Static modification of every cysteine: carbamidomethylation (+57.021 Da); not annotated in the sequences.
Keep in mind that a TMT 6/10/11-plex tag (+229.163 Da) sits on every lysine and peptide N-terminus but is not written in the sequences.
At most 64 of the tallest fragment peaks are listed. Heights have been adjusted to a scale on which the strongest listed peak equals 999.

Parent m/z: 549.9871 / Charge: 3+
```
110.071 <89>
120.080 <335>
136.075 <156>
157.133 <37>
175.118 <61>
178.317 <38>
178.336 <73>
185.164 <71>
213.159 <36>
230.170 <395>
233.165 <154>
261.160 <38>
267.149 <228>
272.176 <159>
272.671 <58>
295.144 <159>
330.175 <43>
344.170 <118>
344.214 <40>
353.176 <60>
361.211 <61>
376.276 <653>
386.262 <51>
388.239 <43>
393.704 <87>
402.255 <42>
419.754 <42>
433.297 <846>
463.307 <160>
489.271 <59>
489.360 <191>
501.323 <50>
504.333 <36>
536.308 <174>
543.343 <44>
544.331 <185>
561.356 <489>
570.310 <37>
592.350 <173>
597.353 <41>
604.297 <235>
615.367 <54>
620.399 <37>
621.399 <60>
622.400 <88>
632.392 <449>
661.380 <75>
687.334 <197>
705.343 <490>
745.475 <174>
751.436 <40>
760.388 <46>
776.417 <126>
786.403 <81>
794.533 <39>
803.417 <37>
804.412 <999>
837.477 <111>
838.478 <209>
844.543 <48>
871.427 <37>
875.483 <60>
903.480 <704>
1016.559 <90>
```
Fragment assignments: 376.276 -> y1, 433.297 -> y2, 561.356 -> y3, 632.392 -> y4, 745.475 -> y5, 844.543 -> y6, 361.211 -> b1, 489.271 -> b2, 604.297 -> b3, 705.343 -> b4, 804.412 -> b5, 903.480 -> b6, 1016.559 -> b7, 543.343 -> y3-H2O, 544.331 -> y3-NH3, 272.671 -> y3-NH3++, 615.367 -> y4-NH3, 687.334 -> b4-H2O, 786.403 -> b5-H2O, 776.417 -> a5, 875.483 -> a6, 185.164 -> internal VL-CO, 213.159 -> internal VL, 230.170 -> intact tag
Possible peptides:
1) MQDTVVLAQGK 0.99
Mods: only the fixed ones
Molecular formula: C66[13C]8H128N16[15N]2O21S
Calculated mass: 1646.9431 Da
Precursor mass error: -2.2 ppm
Species: Homo sapiens

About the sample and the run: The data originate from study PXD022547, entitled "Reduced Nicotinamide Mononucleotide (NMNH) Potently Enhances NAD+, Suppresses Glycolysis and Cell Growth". Species of origin: Homo sapiens. The sample: material: cultured cells. Cleavage enzyme: trypsin. Instrument: Orbitrap Fusion Lumos, HCD.